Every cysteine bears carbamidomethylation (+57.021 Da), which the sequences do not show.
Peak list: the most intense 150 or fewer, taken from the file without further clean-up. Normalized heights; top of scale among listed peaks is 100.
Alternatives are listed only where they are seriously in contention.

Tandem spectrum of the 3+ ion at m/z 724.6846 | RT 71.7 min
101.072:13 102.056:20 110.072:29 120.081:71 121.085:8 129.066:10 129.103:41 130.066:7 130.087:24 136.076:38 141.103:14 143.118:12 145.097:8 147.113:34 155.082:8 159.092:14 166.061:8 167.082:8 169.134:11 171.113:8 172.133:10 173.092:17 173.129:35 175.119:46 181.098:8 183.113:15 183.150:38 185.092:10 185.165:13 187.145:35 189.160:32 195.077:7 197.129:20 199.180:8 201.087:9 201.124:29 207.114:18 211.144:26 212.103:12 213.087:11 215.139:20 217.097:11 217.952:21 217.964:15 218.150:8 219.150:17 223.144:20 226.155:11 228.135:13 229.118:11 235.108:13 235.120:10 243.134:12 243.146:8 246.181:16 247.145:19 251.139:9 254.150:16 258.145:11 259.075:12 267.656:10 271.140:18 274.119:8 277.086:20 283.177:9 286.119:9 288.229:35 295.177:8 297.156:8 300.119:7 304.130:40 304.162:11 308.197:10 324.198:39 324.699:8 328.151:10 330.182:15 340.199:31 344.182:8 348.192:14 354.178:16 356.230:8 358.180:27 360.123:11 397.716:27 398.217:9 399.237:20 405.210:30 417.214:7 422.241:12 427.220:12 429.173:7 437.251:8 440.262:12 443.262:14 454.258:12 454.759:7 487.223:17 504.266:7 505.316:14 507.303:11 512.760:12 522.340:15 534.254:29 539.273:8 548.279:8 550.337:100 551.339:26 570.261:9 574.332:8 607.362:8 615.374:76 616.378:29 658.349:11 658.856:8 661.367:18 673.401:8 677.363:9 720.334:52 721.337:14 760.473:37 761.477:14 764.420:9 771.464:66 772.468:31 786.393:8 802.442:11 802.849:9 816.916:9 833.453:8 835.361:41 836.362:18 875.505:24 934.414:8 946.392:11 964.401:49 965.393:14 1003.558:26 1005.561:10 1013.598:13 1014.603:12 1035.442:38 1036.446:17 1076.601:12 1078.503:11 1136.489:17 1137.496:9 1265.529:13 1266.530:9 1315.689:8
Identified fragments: 102.056 [imm E], 159.092 [imm W], 175.119 [y1+], 304.162 [y2+], 308.197 [int. PPI], 324.198 [b5++], 324.699 [b5++ isotope], 340.199 [b2+], 358.180 [int. PLM[Oxidation]], 405.210 [y3+], 437.251 [b3+], 454.258 [b7++], 454.759 [b7++ isotope], 487.223 [int. PLM[Oxidation]E], 522.340 [a4+], 534.254 [y4+], 550.337 [b4+], 551.339 [b4+ isotope], 720.334 [y5+], 721.337 [y5+ isotope], 760.473 [b6+], 761.477 [b6+ isotope], 802.849 [y13-H2O++], 835.361 [y6+], 836.362 [y6+ isotope], 946.392 [y7-H2O+], 964.401 [y7+], 1035.442 [y8+], 1036.446 [y8+ isotope], 1136.489 [y9+], 1137.496 [y9+ isotope], 1265.529 [y10+], 1266.530 [y10+ isotope]
Hits: {"K[GG]PPIPLM[Oxidation]ETAEDWETER": "confident, 99%"}
Mods: a diglycine remnant of ubiquitin on K1 and oxidation on M7
Elemental formula: C94H146N24O33S
Monoisotopic mass: 2171.0205 Da
Precursor mass error: +5.3 ppm
Intensity explained: 30%
Bonds covered: 15 of 16
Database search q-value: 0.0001
Source protein: Myotubularin-related protein 11 (MTMR11, A4FU01)
Position in protein: 190-206
Protein's organism: Homo sapiens
Neutral mass: 2171.032 Da
Probable co-eluting peptide: FVTVQTISGTGALR (2+), giving 247.145 [b2+], 348.192 [b3+], 574.332 [y6+], 661.367 [y7+], 1003.558 [y10+]

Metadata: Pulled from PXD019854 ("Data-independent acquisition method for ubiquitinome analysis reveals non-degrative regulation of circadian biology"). Sample species: Homo sapiens. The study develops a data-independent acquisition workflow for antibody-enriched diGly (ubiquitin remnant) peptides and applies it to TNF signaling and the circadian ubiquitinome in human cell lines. Experimental condition: strain: U2OS; material: cells; treatment: MG132 (proteasome inhibitor); dose: 10 µM; time: 4 h; medium: DMEM with 10% fetal bovine serum; extract: diGly (K-ε-GG) antibody enrichment; fraction: pool P1. Peptides were produced with trypsin as the protease. Instrument: Q Exactive (fragmentation by HCD).